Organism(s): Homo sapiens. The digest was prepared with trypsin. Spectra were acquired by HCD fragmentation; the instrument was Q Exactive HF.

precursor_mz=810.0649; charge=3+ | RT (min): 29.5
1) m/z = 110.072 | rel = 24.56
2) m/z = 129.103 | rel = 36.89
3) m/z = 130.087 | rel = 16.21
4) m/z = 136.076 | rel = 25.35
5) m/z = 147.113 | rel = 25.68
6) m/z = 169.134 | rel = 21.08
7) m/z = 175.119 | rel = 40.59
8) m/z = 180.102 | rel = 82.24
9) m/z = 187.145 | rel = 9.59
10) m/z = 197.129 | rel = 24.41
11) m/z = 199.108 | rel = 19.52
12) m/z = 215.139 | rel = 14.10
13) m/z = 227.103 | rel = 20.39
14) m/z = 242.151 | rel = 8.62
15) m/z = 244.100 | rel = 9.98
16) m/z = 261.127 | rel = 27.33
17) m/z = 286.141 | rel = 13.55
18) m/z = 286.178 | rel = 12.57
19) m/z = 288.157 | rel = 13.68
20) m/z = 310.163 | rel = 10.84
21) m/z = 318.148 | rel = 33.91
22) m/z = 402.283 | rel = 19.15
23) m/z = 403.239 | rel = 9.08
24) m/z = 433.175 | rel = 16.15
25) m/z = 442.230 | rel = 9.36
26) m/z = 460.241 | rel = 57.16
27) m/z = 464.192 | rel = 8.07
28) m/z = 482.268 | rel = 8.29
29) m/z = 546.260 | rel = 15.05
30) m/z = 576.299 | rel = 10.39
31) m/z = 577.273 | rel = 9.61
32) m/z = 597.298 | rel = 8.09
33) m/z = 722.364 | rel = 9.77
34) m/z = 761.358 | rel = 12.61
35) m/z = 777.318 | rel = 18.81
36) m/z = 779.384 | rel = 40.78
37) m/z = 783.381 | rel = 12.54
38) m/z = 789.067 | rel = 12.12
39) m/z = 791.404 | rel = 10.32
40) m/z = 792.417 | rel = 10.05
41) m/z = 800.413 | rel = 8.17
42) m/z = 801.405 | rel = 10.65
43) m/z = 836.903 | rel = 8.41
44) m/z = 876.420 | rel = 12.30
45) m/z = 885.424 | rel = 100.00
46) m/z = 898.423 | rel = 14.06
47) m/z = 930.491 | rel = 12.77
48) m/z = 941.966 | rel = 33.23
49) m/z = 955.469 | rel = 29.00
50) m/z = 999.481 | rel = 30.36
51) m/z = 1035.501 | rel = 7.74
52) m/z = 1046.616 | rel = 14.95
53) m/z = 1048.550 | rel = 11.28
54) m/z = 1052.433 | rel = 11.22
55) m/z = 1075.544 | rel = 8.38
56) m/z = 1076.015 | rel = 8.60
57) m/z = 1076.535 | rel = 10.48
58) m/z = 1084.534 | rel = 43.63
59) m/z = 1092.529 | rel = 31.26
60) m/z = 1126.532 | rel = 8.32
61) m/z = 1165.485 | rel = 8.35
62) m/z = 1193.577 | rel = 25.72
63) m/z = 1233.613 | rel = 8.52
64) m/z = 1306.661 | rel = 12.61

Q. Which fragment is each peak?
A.
175.119  y1 +R
402.283  y3 +VK
955.469  y8
1092.529  y9 +H
1193.577  y10 +T
597.298  y10^2+
1306.661  y11 +L
722.364  y12^2+ +H
779.384  y14^2+ +GG
836.903  y15^2+ +D
885.424  y16^2+ +P
941.966  y17^2+ +L
999.481  y18^2+ +D
1084.534  y20^2+ +GL
261.127  b2 +IM(+15.99)
318.148  b3 +G
546.260  b5 +LD
876.420  y16-H2O^2+
1076.015  y20-NH3^2+
197.129  b2-CH4SO
187.145  internal-LT-CO
215.139  internal-LT
286.141  internal-GLD
433.175  internal-M(+15.99)GLD
464.192  internal-PDGGH
577.273  internal-PDGGHL
110.072  immonium H
136.076  immonium Y

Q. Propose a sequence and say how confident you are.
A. IM(+15.99)GLDLPDGGHLTHGYMSDVKR
How sure: 0.99